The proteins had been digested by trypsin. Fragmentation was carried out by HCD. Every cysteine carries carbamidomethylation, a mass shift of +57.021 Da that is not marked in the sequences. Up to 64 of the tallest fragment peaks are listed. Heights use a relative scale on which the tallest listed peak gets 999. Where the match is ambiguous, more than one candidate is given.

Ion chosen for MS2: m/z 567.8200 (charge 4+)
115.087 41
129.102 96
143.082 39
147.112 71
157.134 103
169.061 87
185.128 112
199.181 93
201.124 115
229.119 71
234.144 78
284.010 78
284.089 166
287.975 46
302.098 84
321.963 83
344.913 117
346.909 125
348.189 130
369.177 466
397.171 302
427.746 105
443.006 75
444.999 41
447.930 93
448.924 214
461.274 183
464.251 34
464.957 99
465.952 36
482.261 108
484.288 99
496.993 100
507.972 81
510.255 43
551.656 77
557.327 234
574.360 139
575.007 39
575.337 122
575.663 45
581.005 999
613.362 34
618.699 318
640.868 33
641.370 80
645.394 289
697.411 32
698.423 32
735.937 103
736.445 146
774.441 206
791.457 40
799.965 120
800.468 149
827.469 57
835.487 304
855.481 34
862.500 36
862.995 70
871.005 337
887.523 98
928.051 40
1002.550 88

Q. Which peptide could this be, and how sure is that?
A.
#1 EGDLIAAQARLKDLEALLNSK	almost certain

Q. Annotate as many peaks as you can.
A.
115.087,internal AA-CO
129.102,y1-H2O
143.082,internal AA
147.112,y1
157.134,internal IA-CO
169.061,b2-H2O
185.128,internal IA
201.124,internal DL-CO
229.119,internal DL
234.144,y2
284.089,b3-H2O
302.098,b3
348.189,y3
397.171,b4-H2O
461.274,y4
510.255,b5-H2O
557.327,y15³⁺
574.360,y5
581.005,y16³⁺
613.362,y11-H2O²⁺
618.699,y17³⁺
645.394,y6
735.937,y13²⁺
736.445,y13²⁺ 13C
774.441,y7
791.457,y14-NH3²⁺
799.965,y14²⁺
800.468,y14²⁺ 13C
835.487,y15²⁺
862.500,y16-NH3²⁺
862.995,y16-NH3²⁺ 13C
871.005,y16²⁺
887.523,y8
1002.550,y9

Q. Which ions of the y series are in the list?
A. y1, y2, y3, y4, y5, y6, y7, y8, y9, y13, y14, y15, y16 and y17.

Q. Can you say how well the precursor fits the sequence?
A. The calculated m/z equals 567.8194; accordingly, the error equals +1.0 ppm.